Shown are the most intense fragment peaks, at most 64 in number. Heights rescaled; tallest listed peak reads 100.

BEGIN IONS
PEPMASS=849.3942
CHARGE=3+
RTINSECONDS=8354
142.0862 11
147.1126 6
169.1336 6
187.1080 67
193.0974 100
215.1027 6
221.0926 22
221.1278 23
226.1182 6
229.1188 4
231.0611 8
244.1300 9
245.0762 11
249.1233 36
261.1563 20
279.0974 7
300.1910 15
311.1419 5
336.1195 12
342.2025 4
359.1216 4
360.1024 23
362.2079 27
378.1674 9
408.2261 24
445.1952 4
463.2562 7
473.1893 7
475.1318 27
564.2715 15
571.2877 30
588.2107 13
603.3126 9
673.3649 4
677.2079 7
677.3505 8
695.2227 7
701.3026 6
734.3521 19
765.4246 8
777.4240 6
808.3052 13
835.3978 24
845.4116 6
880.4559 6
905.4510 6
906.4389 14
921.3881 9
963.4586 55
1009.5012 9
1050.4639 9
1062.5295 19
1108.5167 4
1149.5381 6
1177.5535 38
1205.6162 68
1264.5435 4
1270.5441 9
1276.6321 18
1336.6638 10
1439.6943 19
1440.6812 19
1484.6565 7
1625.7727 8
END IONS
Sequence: GYDDEDILK(+58.01)YVDVGATYYFNK [75%]
Precursor neutral mass: 2545.161 Da
Assigned peaks: 147.1126 (y1) | 261.1563 (y2) | 408.2261 (y3) | 571.2877 (y4) | 734.3521 (y5) | 835.3978 (y6) | 906.4389 (y7) | 963.4586 (y8) | 1062.5295 (y9) | 1177.5535 (y10) | 1276.6321 (y11) | 1439.6943 (y12) | 1625.7727 (y13) | 221.0926 (b2) | 336.1195 (b3) | 695.2227 (b6) | 808.3052 (b7) | 921.3881 (b8) | 1270.5441 (b10) | 1484.6565 (b12) | 244.1300 (y2-NH3) | 677.2079 (b6-H2O) | 193.0974 (a2) | 187.1080 (internal VD-CO) | 215.1027 (internal VD) | 229.1188 (internal DI) | 231.0611 (internal DD) | 245.0762 (internal DE) | 279.0974 (internal YD) | 300.1910 (internal LK(+58.01)) | 311.1419 (internal YF) | 342.2025 (internal DIL) | 360.1024 (internal DDE) | 378.1674 (internal YVD) | 463.2562 (internal LK(+58.01)Y) | 473.1893 (internal DEDI) | 475.1318 (internal DDED) | 564.2715 (internal K(+58.01)YVD)

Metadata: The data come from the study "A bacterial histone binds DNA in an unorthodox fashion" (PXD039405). The sample: organism: Bdellovibrio bacteriovorus; material: cells; extract: whole cell extract; method: Q Exactive, HCD, 120 min gradient. Digestion protease: trypsin. Which fragmentation method? HCD.